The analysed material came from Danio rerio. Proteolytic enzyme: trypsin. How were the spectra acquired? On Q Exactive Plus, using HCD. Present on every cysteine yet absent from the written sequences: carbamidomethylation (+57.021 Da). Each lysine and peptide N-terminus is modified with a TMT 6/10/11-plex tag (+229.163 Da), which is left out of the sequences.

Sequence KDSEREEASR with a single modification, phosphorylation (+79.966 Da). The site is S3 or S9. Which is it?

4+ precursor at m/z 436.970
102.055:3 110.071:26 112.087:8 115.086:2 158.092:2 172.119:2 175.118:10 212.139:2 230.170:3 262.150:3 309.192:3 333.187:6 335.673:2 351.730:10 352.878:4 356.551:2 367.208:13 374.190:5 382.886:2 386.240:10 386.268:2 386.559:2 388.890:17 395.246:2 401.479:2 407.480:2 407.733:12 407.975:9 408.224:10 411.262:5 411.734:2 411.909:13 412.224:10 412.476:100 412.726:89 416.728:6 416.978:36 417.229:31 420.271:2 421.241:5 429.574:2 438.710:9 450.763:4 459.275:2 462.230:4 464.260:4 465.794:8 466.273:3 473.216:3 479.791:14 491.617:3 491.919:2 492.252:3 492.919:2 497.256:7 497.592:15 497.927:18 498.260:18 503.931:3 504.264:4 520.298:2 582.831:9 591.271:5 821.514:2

Site = S3; peptide = KDS[+79.9663]EREEASR. Judged by y3 at 333.187, y6(2+) at 374.190 and y7(2+) at 438.710, the fit is to S3 and not to S9.

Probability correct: 0.99
What each peak is:
y1: 175.118
y2: 262.150
y3: 333.187
y4: 462.230
y5: 591.271
y6(2+): 374.190
y7(2+): 438.710
b2(2+): 351.730
y1-NH3: 158.092
y8-H3PO4(2+): 473.216
b3-H3PO4(2+): 386.240
b4-H3PO4(2+): 450.763
precursor-H3PO4(4+): 412.476
imm. E: 102.055
imm. R-NH3: 112.087
tag ion: 230.170
precursor-H3PO4(4+) isotope: 412.726